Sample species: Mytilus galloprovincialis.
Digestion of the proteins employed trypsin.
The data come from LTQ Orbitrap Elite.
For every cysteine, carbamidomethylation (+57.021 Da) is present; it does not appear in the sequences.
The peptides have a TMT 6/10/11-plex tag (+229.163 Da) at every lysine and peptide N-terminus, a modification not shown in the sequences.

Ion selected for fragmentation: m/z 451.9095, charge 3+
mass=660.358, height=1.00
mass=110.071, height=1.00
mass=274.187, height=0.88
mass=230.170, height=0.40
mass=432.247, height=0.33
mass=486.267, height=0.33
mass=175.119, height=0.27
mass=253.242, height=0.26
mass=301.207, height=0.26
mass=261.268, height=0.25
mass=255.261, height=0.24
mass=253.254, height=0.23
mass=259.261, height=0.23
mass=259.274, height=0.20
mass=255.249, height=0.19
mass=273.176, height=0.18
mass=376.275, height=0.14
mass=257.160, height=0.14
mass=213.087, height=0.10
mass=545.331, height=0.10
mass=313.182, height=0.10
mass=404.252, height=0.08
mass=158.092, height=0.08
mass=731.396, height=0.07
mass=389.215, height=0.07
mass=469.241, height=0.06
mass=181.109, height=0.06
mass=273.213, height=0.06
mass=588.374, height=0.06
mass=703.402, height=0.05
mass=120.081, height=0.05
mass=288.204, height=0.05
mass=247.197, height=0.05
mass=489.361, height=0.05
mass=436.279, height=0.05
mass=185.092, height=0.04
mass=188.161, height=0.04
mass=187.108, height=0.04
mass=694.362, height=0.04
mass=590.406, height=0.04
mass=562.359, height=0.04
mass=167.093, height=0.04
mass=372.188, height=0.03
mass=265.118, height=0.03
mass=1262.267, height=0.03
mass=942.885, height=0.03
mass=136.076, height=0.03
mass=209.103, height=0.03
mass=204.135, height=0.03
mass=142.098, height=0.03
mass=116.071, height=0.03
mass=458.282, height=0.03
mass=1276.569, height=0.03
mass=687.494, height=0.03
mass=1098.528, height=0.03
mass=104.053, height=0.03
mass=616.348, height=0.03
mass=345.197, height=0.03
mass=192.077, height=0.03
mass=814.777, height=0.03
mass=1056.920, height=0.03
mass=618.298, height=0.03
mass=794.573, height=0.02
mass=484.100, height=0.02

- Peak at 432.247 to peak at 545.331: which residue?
  The spacing of 113.084 matches leucine or isoleucine (L/I), whose residue mass is 113.084.

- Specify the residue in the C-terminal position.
  That is arginine (R).

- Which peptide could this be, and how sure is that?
    AMIDAHPDVR (almost certain, 99%)

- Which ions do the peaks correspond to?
  - 104.053: immonium M
- 110.071: immonium H
- 158.092: y1-NH3
- 175.119: y1
- 181.109: internal AH-CO
- 185.092: internal PD-CO
- 209.103: internal AH
- 213.087: internal PD
- 230.170: whole tag
- 257.160: y2-NH3
- 273.213: a1
- 274.187: y2
- 301.207: b1
- 372.188: y3-NH3
- 389.215: y3
- 404.252: a2
- 432.247: b2
- 469.241: y4-NH3
- 486.267: y4
- 545.331: b3
- 660.358: b4
- 694.362: y6
- 703.402: a5
- 731.396: b5

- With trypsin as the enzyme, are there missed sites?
  No site was missed.

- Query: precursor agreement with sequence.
  Computed m/z 451.9097, giving -0.5 ppm error.